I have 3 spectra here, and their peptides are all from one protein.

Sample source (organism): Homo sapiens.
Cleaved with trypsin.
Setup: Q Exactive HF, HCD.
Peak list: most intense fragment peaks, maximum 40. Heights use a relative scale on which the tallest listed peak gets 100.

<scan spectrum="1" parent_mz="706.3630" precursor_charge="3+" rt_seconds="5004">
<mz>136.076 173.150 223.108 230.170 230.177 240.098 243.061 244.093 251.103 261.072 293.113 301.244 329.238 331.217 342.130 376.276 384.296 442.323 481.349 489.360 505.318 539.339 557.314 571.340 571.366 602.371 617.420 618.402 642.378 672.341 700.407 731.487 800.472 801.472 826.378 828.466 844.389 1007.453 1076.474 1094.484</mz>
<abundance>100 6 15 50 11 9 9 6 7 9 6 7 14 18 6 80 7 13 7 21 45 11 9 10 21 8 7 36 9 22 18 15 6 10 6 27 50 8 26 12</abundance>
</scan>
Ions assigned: 136.076 (immonium Y), 376.276 (y1), 230.170 (tag ion), 844.389 (b6), 505.318 (y2), 618.402 (y3), 1076.474 (b8-H2O), 672.341 (b4), 331.217 (b1), 223.108 (YS-CO internal), 731.487 (y4), 1094.484 (b8), 557.314 (b3), 1007.453 (b7), 251.103 (YS internal), 342.130 (PED internal), 826.378 (b6-H2O), 293.113 (YE internal)
Plausible peptides:
1. [TMT6plex]-TPEDGDYSYEIIEK[TMT6plex] | almost certain, 99%
Probably mixed in: [TMT6plex]-VLEEQINEGEQQLK[TMT6plex], 3+, precursor 705.73. Ions: 442.323 (b2), 489.360 (y2), 571.366 (b3), 617.420 (y3), 700.407 (b4), 828.466 (b5)

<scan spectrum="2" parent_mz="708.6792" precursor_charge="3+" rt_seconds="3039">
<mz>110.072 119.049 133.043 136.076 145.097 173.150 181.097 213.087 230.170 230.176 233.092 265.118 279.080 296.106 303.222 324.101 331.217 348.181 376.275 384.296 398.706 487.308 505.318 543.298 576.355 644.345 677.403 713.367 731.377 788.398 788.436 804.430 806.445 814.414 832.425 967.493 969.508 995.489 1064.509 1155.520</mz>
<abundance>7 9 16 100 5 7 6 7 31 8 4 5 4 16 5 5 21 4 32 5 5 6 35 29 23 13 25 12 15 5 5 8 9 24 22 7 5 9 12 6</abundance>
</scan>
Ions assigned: 136.076 (immonium Y), 505.318 (y2), 376.275 (y1), 230.170 (tag ion), 543.298 (b3), 677.403 (y4), 814.414 (b6-H2O), 576.355 (y3), 832.425 (b6), 331.217 (b1), 296.106 (YC[Carbamidomethyl]-CO internal), 133.043 (immonium C(cam)), 731.377 (b5), 644.345 (b4), 713.367 (b5-H2O), 995.489 (b7), 806.445 (y5), 804.430 (a6), 213.087 (PD internal), 967.493 (a7), 487.308 (y2-H2O), 1155.520 (b8), 788.436 (y5-H2O), 969.508 (y6), 265.118 (TY internal), 324.101 (YC[Carbamidomethyl] internal), 303.222 (a1)
Plausible peptides:
1. [TMT6plex]-TPDTSTYC[Carbamidomethyl]YETAEK[TMT6plex] | almost certain, 99%

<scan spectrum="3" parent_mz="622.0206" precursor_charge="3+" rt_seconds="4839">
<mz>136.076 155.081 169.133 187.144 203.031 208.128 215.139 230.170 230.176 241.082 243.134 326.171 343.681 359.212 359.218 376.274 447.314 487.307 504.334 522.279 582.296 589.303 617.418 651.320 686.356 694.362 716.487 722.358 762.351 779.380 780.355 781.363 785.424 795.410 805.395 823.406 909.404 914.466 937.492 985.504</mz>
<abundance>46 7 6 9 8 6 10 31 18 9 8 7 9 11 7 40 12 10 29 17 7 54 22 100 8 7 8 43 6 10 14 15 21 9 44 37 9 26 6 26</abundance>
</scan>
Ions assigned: 589.303 (b3), 136.076 (immonium Y), 376.274 (y1), 230.170 (tag ion), 504.334 (y2), 985.504 (b7), 914.466 (b6), 617.418 (y3), 785.424 (b5), 359.212 (b1), 487.307 (y2-NH3), 716.487 (y4), 686.356 (b4), 326.171 (EPV internal)
Plausible peptides:
1. [TMT6plex]-ETEPVEAYVIQK[TMT6plex] | almost certain, 99%

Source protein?
Microtubule-associated protein 1B (MAP1B, P46821).